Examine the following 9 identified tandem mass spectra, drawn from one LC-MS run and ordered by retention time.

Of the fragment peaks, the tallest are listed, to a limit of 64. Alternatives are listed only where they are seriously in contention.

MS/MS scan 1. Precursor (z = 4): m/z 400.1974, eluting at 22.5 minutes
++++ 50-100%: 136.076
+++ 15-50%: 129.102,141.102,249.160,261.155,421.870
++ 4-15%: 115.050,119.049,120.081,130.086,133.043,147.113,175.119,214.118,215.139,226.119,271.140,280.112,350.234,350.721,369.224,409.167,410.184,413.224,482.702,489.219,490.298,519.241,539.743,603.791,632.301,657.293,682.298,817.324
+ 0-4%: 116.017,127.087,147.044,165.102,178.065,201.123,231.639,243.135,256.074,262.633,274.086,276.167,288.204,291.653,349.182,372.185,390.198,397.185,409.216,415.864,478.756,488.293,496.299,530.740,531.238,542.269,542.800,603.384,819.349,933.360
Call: YIK[+114.0429]TSAHYEENK with an M+1 precursor 99%
Molecular formula: C70H105N19O24; Intensity explained: 51%; Observed mass: 1596.760 Da (M+1 peak)
Peaks accounted for: y1-H2O = 129.102, y1-NH3 = 130.086, Imm-Y = 136.076, y1 = 147.113, a2 = 249.160, y2 = 261.155, y3-H2O = 372.185, y3 = 390.198, internal TSAH = 397.185, y6(2+) = 410.184, y8(2+) = 489.219, y4 = 519.241, y9-H2O(2+) = 530.740, y9-H2O(2+) M+1 = 531.238, y9(2+) = 539.743, y5 = 682.298

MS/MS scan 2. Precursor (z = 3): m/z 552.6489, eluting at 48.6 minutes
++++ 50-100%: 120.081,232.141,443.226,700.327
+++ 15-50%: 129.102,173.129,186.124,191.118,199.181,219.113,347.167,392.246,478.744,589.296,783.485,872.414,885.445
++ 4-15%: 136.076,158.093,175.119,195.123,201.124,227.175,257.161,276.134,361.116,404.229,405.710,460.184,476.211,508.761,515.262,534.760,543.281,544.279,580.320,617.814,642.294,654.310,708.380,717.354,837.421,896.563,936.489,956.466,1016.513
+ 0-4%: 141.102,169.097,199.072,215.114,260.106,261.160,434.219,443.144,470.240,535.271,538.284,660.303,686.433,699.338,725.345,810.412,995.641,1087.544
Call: TVVC[+57.0215]EAVIPAK[+114.0429]VVR with an M+1 precursor 90%
Molecular formula: C72H127N21O21S; Intensity explained: 14%; Protein: 3-hydroxy-3-methylglutaryl-coenzyme A reductase (Hmgcr, Q01237); Species: Mus musculus; Observed mass: 1654.925 Da (M+1 peak)
Peaks accounted for: y1-NH3 = 158.093, a2 = 173.129, y1 = 175.119, b2 = 201.124, y2-NH3 = 257.161, y6(2+) = 392.246, b6-H2O = 642.294, b6 = 660.303, y5 = 686.433, y6 = 783.485, y7 = 896.563, y8 = 995.641

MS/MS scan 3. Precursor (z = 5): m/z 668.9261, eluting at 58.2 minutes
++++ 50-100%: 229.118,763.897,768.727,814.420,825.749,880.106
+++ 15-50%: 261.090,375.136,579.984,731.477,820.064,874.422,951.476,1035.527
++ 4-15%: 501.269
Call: DLMENVYGNPHSQNITSK[+114.0429]LTHDTVEQVR with an M+1 precursor 85%; else another sequence or form 15%
Molecular formula: C140H223N43O50S; Intensity explained: 82%; Protein: Molybdenum cofactor sulfurase (Mocos, Q14CH1); Species: Mus musculus; Observed mass: 3339.594 Da (M+1 peak)
Peaks accounted for: b2 = 229.118, internal ME = 261.090, internal MEN = 375.136, y12(2+) = 763.897, y19(3+) = 768.727, y13(2+) = 814.420, y21(3+) = 825.749, y22(3+) = 880.106, y17(2+) = 1035.527

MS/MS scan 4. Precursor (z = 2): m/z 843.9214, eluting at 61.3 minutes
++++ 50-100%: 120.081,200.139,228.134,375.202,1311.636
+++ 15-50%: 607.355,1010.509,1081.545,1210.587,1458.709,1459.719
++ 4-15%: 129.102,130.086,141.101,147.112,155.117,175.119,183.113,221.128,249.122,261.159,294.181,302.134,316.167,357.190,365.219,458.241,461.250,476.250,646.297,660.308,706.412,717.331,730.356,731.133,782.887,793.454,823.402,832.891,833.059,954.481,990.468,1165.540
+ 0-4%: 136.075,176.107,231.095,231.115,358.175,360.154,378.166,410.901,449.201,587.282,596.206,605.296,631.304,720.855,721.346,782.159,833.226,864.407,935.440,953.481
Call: NLFTEAGC[+57.0215]SVK[+114.0429]AFK with an M+1 precursor 99%
Molecular formula: C74H116N20O23S; Intensity explained: 85%; Protein: Polypyrimidine tract-binding protein 3 (Ptbp3, Q8BHD7); Species: Mus musculus; Observed mass: 1685.828 Da (M+1 peak)
Peaks accounted for: Imm-F = 120.081, y1-H2O = 129.102, y1-NH3 = 130.086, y1 = 147.112, a2 = 200.139, internal FT-CO = 221.128, b2 = 228.134, internal TE = 231.095, internal FT-H2O = 231.115, internal FT = 249.122, internal LF = 261.159, y2 = 294.181, internal TEA = 302.134, b3-H2O = 357.190, b3-NH3 = 358.175, internal FTE-H2O = 360.154, y3 = 365.219, b3 = 375.202, internal FTE = 378.166, internal FTEA = 449.201, b4-H2O = 458.241, internal K[+114.0429]AF = 461.250, b4 = 476.250, b5-H2O = 587.282, b5 = 605.296, y4 = 607.355, y12-H2O(2+) = 720.855, y12-NH3(2+) = 721.346, y6 = 793.454, y7 = 953.481, y7 M+1 = 954.481, y8 = 1010.509, y9 = 1081.545, y10 = 1210.587, y11 = 1311.636, y12 = 1458.709, y12 M+1 = 1459.719

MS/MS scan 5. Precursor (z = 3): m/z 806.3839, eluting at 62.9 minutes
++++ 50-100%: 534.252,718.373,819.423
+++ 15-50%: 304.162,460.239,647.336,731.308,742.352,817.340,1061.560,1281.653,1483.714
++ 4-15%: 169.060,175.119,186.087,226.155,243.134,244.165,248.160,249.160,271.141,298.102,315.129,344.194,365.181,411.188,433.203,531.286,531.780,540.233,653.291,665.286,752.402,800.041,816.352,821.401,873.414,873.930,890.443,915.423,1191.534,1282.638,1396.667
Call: QGELENYVSDGYK[+114.0429]TALTEER with an M+1 precursor 99%
Molecular formula: C102H158N28O40; Intensity explained: 78%; Protein: BAR/IMD domain-containing adapter protein 2 (Baiap2, Q8BKX1); Species: Mus musculus; Observed mass: 2416.130 Da (M+1 peak)
Peaks accounted for: b2-NH3 = 169.060, y1 = 175.119, b2 = 186.087, internal EL = 243.134, b3-NH3 = 298.102, y2 = 304.162, b3 = 315.129, internal K[+114.0429]T = 344.194, b4-NH3 = 411.188, y3 = 433.203, y8(2+) = 531.286, y4 = 534.252, b5-NH3 = 540.233, y5 = 647.336, b6-H2O = 653.291, y6 = 718.373, y12(2+) = 742.352, precursor-H2O(3+) = 800.041, b7-H2O = 816.352, b7-NH3 = 817.340, y7 = 819.423, y14(2+) = 873.414, b8-H2O = 915.423, y8 = 1061.560, y10 = 1281.653, y11 = 1396.667, y12 = 1483.714

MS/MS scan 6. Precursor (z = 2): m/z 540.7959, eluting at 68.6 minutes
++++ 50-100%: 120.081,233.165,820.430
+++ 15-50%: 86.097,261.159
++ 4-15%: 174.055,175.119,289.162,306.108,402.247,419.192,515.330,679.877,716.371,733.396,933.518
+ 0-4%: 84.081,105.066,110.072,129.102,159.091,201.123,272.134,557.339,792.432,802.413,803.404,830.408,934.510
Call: FLSW[+31.9898]ILNR 90%
Molecular formula: C51H77N13O13; Intensity explained: 95%; Protein: Asparagine--tRNA ligase, cytoplasmic (Nars1, Q8BP47); Species: Mus musculus; Observed mass: 1079.577 Da
Peaks accounted for: Imm-L/I = 86.097, Imm-F = 120.081, Imm-W = 159.091, y1 = 175.119, internal LS = 201.123, a2 = 233.165, b2 = 261.159, y2-NH3 = 272.134, y2 = 289.162, internal SW[+31.9898] = 306.108, y3 = 402.247, internal LSW[+31.9898] = 419.192, y4 = 515.330, y5-NH3 = 716.371, y5 = 733.396, b6 = 792.432, y6-H2O = 802.413, y6-NH3 = 803.404, y6 = 820.430, y7 = 933.518

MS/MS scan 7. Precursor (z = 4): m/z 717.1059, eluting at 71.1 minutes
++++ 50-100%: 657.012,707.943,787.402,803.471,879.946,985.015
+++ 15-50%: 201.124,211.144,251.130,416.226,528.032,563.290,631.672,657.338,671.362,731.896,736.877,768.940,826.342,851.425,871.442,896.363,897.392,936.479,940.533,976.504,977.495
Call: ASADEQFFPLGQTMSNSLHSIK[+114.0429]SVR with an M+1 precursor 90%
Molecular formula: C123H194N36O41S; Intensity explained: 67%; Protein: Phosphorylase b kinase regulatory subunit alpha, liver isoform (Phka2, Q8BWJ3); Species: Mus musculus; Observed mass: 2864.394 Da (M+1 peak)
Peaks accounted for: internal SL = 201.124, internal PL = 211.144, y17(3+) = 657.012, y11(2+) = 671.362, y12(2+) = 736.877, y13(2+) = 787.402, y6 = 803.471, y14(2+) = 851.425, y15-NH3(2+) = 871.442, y15(2+) = 879.946, b8 = 896.363, y16(2+) = 936.479, y7 = 940.533, y17-NH3(2+) = 976.504, y17(2+) = 985.015

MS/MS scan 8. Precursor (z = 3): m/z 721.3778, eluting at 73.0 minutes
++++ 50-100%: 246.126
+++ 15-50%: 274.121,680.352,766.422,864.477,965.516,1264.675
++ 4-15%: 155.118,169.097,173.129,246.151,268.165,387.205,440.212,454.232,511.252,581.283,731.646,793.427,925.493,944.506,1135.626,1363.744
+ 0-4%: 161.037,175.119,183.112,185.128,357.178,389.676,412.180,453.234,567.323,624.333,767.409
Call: C[+57.0215]ILAGDPAVGK[+114.0429]TALVQMFR with an M+1 precursor 99%
Molecular formula: C94H157N27O27S2; Intensity explained: 85%; Protein: Intraflagellar transport protein 27 homolog (Ift27, Q9D0P8); Species: Mus musculus; Observed mass: 2161.112 Da (M+1 peak)
Peaks accounted for: internal PA = 169.097, y1 = 175.119, internal LA = 185.128, a2 = 246.126, internal PAV = 268.165, b2 = 274.121, internal LAGD = 357.178, b3 = 387.205, y3 = 453.234, internal PAVGK[+114.0429] = 567.323, y4 = 581.283, y10-NH3(2+) = 624.333, y5 = 680.352, y13(2+) = 766.422, y6 = 793.427, y7 = 864.477, y17(2+) = 944.506, y8 = 965.516, y10 = 1264.675, y11 = 1363.744

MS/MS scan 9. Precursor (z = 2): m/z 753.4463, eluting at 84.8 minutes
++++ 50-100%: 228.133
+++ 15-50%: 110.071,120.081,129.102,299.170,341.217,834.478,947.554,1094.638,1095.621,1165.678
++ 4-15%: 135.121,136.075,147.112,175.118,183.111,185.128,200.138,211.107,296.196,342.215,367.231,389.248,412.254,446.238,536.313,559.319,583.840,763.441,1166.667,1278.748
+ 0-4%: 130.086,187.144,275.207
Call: LGGIAFVAIK[+114.0429]GAFK 85%; else another sequence or form 15%
Molecular formula: C72H116N18O17; Intensity explained: 69%; Protein: E3 ubiquitin-protein ligase MARCHF5 (Marchf5, Q3KNM2); Species: Mus musculus; Observed mass: 1504.878 Da
Peaks accounted for: Imm-F = 120.081, y1-H2O = 129.102, y1-NH3 = 130.086, y1 = 147.112, internal IA = 185.128, a3 = 200.138, b3 = 228.133, internal GGIA = 299.170, b4 = 341.217, b5 = 412.254, b6 = 559.319, y8 = 947.554, y9 = 1094.638, y10 = 1165.678, y11 = 1278.748

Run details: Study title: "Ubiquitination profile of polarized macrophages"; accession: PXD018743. The biological source of the sample is Mus musculus. Sample conditions: material: macrophages; treatment: vehicle (PBS); extract: K-ε-GG ubiquitin remnant peptide enrichment. The digestion used trypsin. Mass spectrometer: Q Exactive. Fragmentation method: HCD.